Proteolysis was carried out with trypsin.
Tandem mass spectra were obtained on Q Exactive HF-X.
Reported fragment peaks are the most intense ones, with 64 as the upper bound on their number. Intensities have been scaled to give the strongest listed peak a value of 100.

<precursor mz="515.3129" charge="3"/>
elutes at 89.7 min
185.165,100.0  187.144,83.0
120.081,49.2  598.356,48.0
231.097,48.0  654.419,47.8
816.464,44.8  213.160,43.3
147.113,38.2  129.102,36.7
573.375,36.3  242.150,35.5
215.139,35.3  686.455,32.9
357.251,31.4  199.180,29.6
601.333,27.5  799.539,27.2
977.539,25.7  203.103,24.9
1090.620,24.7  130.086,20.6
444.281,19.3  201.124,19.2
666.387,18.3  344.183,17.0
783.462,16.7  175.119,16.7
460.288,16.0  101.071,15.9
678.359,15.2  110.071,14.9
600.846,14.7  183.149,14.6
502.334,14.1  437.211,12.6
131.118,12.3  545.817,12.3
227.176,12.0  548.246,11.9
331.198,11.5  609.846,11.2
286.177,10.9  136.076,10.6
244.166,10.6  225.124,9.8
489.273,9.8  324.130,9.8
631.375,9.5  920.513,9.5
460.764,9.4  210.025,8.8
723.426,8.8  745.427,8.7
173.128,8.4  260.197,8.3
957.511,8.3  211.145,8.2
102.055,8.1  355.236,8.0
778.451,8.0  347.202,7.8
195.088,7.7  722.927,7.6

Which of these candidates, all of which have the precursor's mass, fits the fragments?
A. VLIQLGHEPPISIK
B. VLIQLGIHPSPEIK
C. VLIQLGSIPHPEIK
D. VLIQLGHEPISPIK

Choose D, VLIQLGHEPISPIK. b and y ions matched: 14 for A, 12 for B, 12 for C and 16 for D.

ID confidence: firm
Assignments: 147.113: y1, 260.197: y2, 357.251: y3, 444.281: y4, 654.419: y6, 783.462: y7, 920.513: y8, 460.764: y8 2+, 977.539: y9, 489.273: y9 2+, 1090.620: y10, 545.817: y10 2+, 609.846: y11 2+, 666.387: y12 2+, 722.927: y13 2+, 213.160: b2, 129.102: y1-H2O, 130.086: y1-NH3, 600.846: y11-H2O 2+, 601.333: y11-NH3 2+, 185.165: a2, 324.130: int GHE, 355.236: int LIQ, 437.211: int LGHE, 101.071: Imm-Q, 102.055: Imm-E, 110.071: Imm-H, 723.426: y13 2+ isotope
Probable second peptide in the scan: TEIIILATR, 2+, precursor 515.32. Ions: 175.119: y1, 231.097: b2, 344.183: b3, 347.202: y3, 460.288: y4, 573.375: y5, 686.455: y6, 799.539: y7